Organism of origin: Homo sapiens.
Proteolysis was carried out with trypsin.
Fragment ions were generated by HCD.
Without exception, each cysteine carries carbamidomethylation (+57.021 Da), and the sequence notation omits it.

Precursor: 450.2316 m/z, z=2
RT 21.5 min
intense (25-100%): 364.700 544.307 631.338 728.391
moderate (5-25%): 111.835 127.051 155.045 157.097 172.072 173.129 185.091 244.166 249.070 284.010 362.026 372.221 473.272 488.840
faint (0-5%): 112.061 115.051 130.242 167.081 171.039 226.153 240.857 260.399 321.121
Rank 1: GNPSATAGPK, 99%
Mods: none
Formula: C37H62N12O14
Monoisotopic mass: 898.4508 Da
Matched intensity: 80%
Cleavages seen: 6 of 9
Source protein: Neuronal migration protein doublecortin (DCX, O43602)
Location: 276-285
Protein's organism: Homo sapiens
Measured neutral mass: 898.449 Da
What each peak is: y(2)+ 244.17, y(4)+ 372.22, y(5)+ 473.27, y(6)+ 544.31, y(7)+ 631.34, y(8)+ 728.39, y(8)++ 364.70, b(2)+ 172.07, y(2)-H2O+ 226.15, b(2)-NH3+ 155.05, int(PS-CO) 157.10, int(PS-H2O) 167.08, int(PS) 185.09